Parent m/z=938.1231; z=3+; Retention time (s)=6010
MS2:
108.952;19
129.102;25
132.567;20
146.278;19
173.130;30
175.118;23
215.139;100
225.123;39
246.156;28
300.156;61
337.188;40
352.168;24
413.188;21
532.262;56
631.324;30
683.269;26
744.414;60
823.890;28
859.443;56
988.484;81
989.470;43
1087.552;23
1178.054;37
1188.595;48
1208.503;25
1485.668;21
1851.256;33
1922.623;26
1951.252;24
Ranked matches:
- ELGMLSQQHDSPTSLTVEDLVYHGR 0.90
Elemental formula: C120H190N34O42S
Monoisotopic mass: 2811.3498 Da
Explained intensity: 56%
Backbone bonds with an ion: 8 of 24
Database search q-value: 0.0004
Measured neutral mass: 2811.347 Da
Stretches of unproven order: E1-G3, M4-L15, L20-V21, Y22-G24
Matched peaks: 175.118 = y1, 215.139 = a2, 225.123 = b2-H2O, 300.156 = b3, 352.168 = y3-NH3, 413.188 = b4-H2O, 532.262 = y4, 744.414 = y6, 859.443 = y7, 988.484 = y8, 1087.552 = y9, 1188.595 = y10

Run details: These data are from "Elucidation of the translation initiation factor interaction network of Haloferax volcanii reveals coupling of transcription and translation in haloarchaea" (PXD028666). Material from Haloferax volcanii was analysed. The sample: material: cytoplasmic extract, nickel affinity eluate; extract: His6-tag co-affinity isolation, tryptic digest. The digestion used trypsin. Which instrument and fragmentation? LTQ Orbitrap Velos and HCD.